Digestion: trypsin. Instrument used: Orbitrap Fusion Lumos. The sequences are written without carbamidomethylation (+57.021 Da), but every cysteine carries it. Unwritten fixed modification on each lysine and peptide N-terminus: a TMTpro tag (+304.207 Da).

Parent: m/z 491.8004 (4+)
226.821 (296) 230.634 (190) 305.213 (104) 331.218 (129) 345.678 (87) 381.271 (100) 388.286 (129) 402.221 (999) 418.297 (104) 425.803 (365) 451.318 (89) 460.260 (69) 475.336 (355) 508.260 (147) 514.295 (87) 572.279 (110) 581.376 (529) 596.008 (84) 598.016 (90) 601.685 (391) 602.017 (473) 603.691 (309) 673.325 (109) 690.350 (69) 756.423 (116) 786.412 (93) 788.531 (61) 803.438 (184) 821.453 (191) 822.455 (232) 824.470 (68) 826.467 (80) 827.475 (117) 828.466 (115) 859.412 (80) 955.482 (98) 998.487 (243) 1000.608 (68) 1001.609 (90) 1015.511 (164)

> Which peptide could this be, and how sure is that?
  LKVPDLTEERR: confident

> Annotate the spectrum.
331.218 y2, 460.260 y3, 230.634 y3^2, 690.350 y5, 345.678 y5^2, 803.438 y6, 402.221 y6^2, 1015.511 y8, 508.260 y8^2, 418.297 b1, 425.803 b2^2, 475.336 b3^2, 581.376 b5^2, 572.279 y4-NH3, 673.325 y5-NH3, 786.412 y6-NH3, 998.487 y8-NH3, 305.213 whole tag

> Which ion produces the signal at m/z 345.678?
What appears at m/z 345.678 is y5^2, namely the last 5 residues (TEERR), charge 2+.